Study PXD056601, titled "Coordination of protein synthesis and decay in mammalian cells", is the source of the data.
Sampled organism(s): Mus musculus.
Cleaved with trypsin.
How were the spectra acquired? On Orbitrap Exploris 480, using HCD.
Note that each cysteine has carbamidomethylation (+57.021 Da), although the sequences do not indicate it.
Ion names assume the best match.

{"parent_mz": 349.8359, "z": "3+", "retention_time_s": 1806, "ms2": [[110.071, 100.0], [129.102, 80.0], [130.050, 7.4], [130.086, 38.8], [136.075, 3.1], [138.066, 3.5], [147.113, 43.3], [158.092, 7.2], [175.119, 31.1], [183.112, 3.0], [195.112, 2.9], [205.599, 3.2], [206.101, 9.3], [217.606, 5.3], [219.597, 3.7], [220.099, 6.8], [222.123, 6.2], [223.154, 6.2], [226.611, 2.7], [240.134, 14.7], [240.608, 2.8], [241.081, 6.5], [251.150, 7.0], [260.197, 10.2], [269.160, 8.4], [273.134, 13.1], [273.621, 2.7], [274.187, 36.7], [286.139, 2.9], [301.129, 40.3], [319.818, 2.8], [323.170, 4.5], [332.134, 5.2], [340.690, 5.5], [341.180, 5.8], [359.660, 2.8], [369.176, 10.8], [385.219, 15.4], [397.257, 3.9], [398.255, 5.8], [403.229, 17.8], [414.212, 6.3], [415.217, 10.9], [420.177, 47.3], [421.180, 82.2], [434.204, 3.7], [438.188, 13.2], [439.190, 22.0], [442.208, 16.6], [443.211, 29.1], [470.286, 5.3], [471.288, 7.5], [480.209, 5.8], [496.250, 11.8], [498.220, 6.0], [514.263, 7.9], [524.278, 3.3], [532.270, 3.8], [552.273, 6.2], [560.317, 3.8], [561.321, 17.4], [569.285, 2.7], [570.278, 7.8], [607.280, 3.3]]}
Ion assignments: {"y1+": 175.119, "y2+": 274.187, "y3+": 403.229, "y4+": 532.270, "y1-NH3+": 158.092, "y3-H2O+": 385.219, "y4-H2O+": 514.263, "b2-H2O+": 240.134, "b3-H2O+": 369.176, "b4-H2O+": 498.220}
ID: EKEEEEVR, probability 0.98
Modified residues: none
Elemental formula: C42H70N12O19
Calculated mass: 1046.4880 Da
Mass error: -2.0 ppm
Cleavages seen: 4 of 7
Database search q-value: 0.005
From protein: DnaJ homolog subfamily C member 2 (Dnajc2, P54103)
Protein positions: 325-332
Organism: Mus musculus
Order taken from the database: E1-E4